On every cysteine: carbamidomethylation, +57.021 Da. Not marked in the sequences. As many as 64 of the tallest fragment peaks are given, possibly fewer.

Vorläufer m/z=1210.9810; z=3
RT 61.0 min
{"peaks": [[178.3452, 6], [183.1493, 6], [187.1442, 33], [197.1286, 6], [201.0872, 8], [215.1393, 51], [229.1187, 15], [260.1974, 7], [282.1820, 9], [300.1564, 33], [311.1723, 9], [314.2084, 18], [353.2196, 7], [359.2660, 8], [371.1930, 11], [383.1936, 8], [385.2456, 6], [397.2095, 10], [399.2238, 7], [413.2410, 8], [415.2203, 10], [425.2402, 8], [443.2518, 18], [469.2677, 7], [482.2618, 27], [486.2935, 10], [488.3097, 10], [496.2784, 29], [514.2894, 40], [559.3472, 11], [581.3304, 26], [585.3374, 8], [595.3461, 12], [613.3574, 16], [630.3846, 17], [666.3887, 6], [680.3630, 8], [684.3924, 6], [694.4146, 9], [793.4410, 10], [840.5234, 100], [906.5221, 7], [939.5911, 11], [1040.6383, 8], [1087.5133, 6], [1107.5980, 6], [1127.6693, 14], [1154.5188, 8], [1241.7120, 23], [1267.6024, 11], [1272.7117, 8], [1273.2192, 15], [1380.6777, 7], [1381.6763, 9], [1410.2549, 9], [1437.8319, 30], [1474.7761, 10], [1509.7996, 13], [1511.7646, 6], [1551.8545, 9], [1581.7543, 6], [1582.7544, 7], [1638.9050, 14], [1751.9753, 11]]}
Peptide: TLVEAVAENCPNAFIHIISNPVNSTVPIAAEVLK
Confidence: 0.99
Modifications: only the fixed ones; Theoretical neutral mass: 3629.9127 Da; Precursor mass error: +2.3 ppm; Cleavages seen: 19 of 33; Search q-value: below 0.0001; Observed mass: 3629.921 Da; Order taken from the database: T1-L2, E8-C10, P11-I18, S19-N20, P21-V22, P27-I28, L33-K34
Ions assigned:
260.20 y_2
359.27 y_3
488.31 y_4
559.35 y_5
630.38 y_6
840.52 y_8
939.59 y_9
1040.64 y_10
1127.67 y_11
1241.71 y_12
1437.83 y_14
1638.91 y_16
1272.71 y_24 2+
1509.80 y_28 2+
215.14 b_2
314.21 b_3
443.25 b_4
514.29 b_5
613.36 b_6
684.39 b_7
1087.51 b_10
197.13 b_2-H2O
425.24 b_4-H2O
496.28 b_5-H2O
595.35 b_6-H2O
666.39 b_7-H2O
187.14 a_2
486.29 a_5
201.09 EA internal
229.12 VE internal
282.18 PIA internal
300.16 VEA internal
311.17 NPV internal
353.22 PIAA internal
371.19 EAVA internal
399.22 VEAV internal
413.24 LVEA internal
482.26 PIAAE internal
581.33 PIAAEV internal
1273.22 y_24 2+ 13C

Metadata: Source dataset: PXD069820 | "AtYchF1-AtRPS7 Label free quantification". Biological source: Arabidopsis thaliana. Conditions of this sample: material: whole seedlings; time: 11 days old. The protein sample was treated with trypsin for digestion. MS/MS on Orbitrap Fusion Lumos, fragmentation by HCD.